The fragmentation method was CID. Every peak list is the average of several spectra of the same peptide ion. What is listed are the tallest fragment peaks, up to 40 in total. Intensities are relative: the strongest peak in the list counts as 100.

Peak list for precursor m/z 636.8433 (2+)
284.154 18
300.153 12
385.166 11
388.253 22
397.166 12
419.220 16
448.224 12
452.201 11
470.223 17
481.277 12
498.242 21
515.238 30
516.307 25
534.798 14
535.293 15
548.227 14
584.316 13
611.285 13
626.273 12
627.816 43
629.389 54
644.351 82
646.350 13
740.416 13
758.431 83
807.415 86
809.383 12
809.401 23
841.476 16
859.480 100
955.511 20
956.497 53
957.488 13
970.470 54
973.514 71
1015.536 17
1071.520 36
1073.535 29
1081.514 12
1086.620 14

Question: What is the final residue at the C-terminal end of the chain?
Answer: Lysine (K).

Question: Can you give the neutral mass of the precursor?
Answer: 1271.672 Da, found by subtracting 1.00728 from the m/z and multiplying the difference by 2.

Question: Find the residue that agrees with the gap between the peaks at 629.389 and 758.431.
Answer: The two peaks differ by 129.042; this matches glutamate (E), residue mass 129.043.

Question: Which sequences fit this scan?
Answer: ADLNTEIQQLK
Reliability: firm
Other candidates: none close

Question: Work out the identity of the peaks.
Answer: 300.153: b3 | 388.253: y3 | 397.166: b4-NH3 | 515.238: b5 | 516.307: y4 | 534.798: y9-H2O^2 | 535.293: y9-NH3^2 | 626.273: b6-H2O | 627.816: parent-H2O^2 | 629.389: y5 | 740.416: y6-H2O | 758.431: y6 | 841.476: y7-H2O | 859.480: y7 | 955.511: y8-H2O | 956.497: y8-NH3 | 957.488: y8-NH3+i | 973.514: y8 | 1086.620: y9

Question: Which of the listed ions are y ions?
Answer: y3, y4, y5, y6, y7, y8 and y9.